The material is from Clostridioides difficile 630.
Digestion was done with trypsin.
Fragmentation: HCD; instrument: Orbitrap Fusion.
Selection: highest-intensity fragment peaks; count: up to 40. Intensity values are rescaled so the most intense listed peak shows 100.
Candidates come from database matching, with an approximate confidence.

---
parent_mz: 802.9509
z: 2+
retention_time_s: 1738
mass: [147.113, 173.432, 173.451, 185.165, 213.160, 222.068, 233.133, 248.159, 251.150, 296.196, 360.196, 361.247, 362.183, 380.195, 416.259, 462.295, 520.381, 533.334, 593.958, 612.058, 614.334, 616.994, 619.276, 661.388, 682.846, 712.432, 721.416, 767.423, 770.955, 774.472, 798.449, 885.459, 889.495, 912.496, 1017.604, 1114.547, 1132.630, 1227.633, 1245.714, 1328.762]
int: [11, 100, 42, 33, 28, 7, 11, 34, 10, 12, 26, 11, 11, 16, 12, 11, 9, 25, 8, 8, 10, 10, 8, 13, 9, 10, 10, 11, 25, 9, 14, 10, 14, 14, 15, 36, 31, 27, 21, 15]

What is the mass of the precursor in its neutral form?
The value is 1603.887 Da, the product of (m/z − 1.00728) and 2.

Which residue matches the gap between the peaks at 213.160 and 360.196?
The observed gap, 147.036, agrees with the residue mass of methionine (M) with oxidation, 147.035.

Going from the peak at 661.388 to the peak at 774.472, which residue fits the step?
The match is leucine or isoleucine (L/I): gap 113.084, residue mass 113.084.

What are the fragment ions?
y1 +K 147.11, y2 +T 248.16, y3 +L 361.25, y4 +T 462.30, y5 +A 533.33, y6 +Q 661.39, y7 +L 774.47, y8 +D 889.50, y9 +K 1017.60, y10 +D 1132.63, y11 +I 1245.71, b2 +VL 213.16, b3 +M(ox) 360.20, b3-CH4SO 296.20, b11-NH3 1227.63, a2 185.17, p-CH4SO++ 770.96

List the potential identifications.
  VLM(ox)IDKDLQATLTK, probability 0.99

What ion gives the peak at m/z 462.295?
You are looking at y4 at m/z 462.295, which corresponds to the last 4 residues (TLTK), charge 1+.

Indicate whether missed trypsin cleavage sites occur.
1: after K6.

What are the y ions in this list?
y1, y2, y3, y4, y5, y6, y7, y8, y9, y10 and y11.